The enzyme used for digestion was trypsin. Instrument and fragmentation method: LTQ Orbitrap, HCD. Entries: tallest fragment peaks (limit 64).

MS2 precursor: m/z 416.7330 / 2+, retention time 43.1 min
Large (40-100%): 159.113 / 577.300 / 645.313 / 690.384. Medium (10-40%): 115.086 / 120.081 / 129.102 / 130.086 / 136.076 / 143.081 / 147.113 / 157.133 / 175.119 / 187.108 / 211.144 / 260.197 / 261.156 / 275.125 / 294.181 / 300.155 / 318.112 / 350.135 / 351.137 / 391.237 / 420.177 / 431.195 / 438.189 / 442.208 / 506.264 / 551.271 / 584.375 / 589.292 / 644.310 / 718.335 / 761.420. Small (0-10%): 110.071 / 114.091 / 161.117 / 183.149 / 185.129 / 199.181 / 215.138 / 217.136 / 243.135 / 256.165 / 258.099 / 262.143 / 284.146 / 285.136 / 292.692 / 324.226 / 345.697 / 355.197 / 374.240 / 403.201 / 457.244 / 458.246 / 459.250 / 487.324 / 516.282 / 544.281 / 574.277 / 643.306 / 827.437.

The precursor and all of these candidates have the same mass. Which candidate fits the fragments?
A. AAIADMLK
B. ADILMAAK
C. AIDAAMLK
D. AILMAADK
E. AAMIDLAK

A, i.e. AAIADMLK.

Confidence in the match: near certain
Annotation: 577.300 y5; 690.384 y6; 115.086 a2; 147.113 y1; 506.264 y4; 129.102 y1-H2O; 318.112 internal ADM; 143.081 b2; 300.155 internal IAD; 391.237 y3; 260.197 y2; 431.195 internal IADM; 761.420 y7; 130.086 y1-NH3; 345.697 y6++; 256.165 b3